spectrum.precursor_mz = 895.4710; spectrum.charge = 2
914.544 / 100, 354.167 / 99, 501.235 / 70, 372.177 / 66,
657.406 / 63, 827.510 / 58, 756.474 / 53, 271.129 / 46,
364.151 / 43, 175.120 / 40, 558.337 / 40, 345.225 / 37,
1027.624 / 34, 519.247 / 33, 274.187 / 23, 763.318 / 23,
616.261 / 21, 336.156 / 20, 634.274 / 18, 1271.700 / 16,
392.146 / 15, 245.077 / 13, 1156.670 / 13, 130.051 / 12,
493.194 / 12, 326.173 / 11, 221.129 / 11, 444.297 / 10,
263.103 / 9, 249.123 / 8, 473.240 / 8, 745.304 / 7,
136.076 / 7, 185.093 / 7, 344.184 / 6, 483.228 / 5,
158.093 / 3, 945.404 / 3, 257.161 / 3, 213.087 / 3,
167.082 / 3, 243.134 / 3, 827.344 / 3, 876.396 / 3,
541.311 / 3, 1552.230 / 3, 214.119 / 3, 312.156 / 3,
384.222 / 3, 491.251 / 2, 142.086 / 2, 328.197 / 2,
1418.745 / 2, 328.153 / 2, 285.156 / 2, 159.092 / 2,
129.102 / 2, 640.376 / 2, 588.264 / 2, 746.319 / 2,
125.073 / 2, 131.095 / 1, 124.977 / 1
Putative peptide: [Formyl]-LETFDELSAVVNVAVR
Conf.: 0.90
Modifications: formylation on the N-terminus; Molecular formula: C79H128N20O27; Calculated mass: 1788.9258 Da; Intensity explained: 91%; Source protein: Biotin carboxylase (SMACR_09567, A0A8S8ZG96); Species: Sordaria macrospora; Order not shown by the fragments: none
Assignments:
142.086: b1
158.093: y1-17
175.120: y1
214.119: int. VN
221.129: int. TF-28
243.134: a2
245.077: int. DE
249.123: int. TF
257.161: y2-17
263.103: int. FD
271.129: b2
274.187: y2
285.156: int. NVA
328.197: y3-17
344.184: a3
345.225: y3
354.167: b3-18
364.151: int. TFD
372.177: b3
384.222: int. AVVN
392.146: int. FDE
444.297: y4
491.251: a4
493.194: int. ETFD
501.235: b4-18
519.247: b4
541.311: y5-17
558.337: y5
616.261: b5-18
634.274: b5
640.376: y6-17
657.406: y6
745.304: b6-18
756.474: y7
763.318: b6
827.510: y8
876.396: b7
914.544: y9
1027.624: y10
1156.670: y11
1271.700: y12

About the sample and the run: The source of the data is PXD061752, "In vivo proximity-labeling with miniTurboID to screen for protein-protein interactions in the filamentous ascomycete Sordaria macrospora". Sampled organism(s): Sordaria macrospora. The digestion used trypsin. MS/MS acquired on Q Exactive HF. Note that fragments of known charge are reported as if singly charged.